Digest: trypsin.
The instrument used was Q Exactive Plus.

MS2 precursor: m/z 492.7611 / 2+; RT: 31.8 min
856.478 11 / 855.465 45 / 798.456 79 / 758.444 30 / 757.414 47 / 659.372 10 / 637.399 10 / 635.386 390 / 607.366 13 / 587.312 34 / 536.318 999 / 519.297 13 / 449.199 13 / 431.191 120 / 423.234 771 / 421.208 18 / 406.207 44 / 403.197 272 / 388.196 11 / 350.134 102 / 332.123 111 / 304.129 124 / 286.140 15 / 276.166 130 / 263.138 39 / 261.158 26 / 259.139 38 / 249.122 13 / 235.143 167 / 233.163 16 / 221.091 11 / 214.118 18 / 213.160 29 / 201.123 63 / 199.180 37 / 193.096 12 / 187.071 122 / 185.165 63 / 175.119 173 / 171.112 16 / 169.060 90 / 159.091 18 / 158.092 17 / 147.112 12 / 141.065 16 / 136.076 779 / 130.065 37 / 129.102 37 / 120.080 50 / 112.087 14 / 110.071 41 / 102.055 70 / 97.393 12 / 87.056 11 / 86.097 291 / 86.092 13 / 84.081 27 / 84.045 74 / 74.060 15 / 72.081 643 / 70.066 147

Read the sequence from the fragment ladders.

The neutral mass calculated from the precursor m/z 492.7611 and charge 2+ is 983.508 Da.

y series from the C-terminal end, starting value H2O + H+ (19.018):
y1 175.119: +156.101 = R
y2 276.166: +101.047 = T
y3 423.234: +147.068 = F
y4 536.318: +113.084 = L/I
y5 635.386: +99.068 = V
y6 798.456: +163.070 = Y
y7 855.465: +57.009 = G
Spacing between the final y ion and MH+: 129.05 = E

In the b series, reading runs from the N-terminus and begins at a proton (1.007):
b 187.071: +186.064 = maybe W, or A + D, or E + G; order not shown
b 350.134: +163.063 = Y
b 449.199: +99.065 = V

The match is EGYVIFTR (calculated mass 983.508 Da). The mass differences alone cannot distinguish L from I.

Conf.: confident, 99%
Fragment matches: 72.081 = V immonium | 74.060 = T immonium | 84.045 = E-H2O immonium | 86.097 = L/I immonium | 102.055 = a1 | 112.087 = R-NH3 immonium | 120.080 = F immonium | 136.076 = Y immonium | 158.092 = y1-NH3 | 169.060 = b2-H2O | 175.119 = y1 | 185.165 = internal-VI-CO | 187.071 = b2 | 193.096 = internal-GY-CO | 213.160 = internal-VI | 221.091 = internal-GY | 233.163 = internal-IF-CO | 235.143 = internal-YV-CO | 249.122 = internal-FT | 259.139 = y2-NH3 | 261.158 = internal-IF | 263.138 = internal-YV | 276.166 = y2 | 332.123 = b3-H2O | 350.134 = b3 | 406.207 = y3-NH3 | 421.208 = a4 | 423.234 = y3 | 431.191 = b4-H2O | 449.199 = b4 | 519.297 = y4-NH3 | 536.318 = y4 | 635.386 = y5 | 798.456 = y6 | 855.465 = y7